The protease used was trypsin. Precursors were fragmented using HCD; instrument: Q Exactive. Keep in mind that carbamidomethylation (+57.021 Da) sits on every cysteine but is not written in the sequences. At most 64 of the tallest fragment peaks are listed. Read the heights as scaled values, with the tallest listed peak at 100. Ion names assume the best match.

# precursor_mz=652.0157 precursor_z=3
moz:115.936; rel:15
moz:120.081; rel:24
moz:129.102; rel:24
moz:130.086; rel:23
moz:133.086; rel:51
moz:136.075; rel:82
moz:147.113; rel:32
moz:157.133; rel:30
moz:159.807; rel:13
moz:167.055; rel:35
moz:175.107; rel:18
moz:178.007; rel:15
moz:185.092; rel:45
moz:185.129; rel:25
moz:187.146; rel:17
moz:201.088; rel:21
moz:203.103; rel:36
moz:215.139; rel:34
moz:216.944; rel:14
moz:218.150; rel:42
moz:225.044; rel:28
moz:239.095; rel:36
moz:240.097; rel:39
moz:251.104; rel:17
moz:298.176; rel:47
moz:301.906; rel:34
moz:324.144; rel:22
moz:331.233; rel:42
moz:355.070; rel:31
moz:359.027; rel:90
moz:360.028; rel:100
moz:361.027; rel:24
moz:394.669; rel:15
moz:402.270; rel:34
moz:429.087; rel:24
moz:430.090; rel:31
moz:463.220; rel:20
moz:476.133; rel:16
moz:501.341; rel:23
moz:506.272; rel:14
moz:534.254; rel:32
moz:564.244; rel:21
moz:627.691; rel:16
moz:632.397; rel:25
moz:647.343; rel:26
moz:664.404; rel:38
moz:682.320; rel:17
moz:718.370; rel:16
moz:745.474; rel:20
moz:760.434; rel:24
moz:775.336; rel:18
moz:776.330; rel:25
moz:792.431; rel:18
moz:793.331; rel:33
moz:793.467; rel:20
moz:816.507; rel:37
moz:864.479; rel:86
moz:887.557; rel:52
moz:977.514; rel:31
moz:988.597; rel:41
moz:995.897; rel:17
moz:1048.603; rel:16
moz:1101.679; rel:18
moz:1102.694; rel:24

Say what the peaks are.
y1-H2O (129.102), y1-NH3 (130.086), Y immonium (136.075), y1 (147.113), y2 (218.150), b2 (251.104), y3 (331.233), y4 (402.270), int AEYV (463.220), y5 (501.341), b5 (564.244), y6 (664.404), b7-H2O (775.336), b7-NH3 (776.330), y8 (864.479), parent++ (977.514), y10 (1048.603)

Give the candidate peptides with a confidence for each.
YSGQQTQLAIAEYVALAK (confidence 99%)

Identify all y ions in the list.
y1, y2, y3, y4, y5, y6, y8 and y10.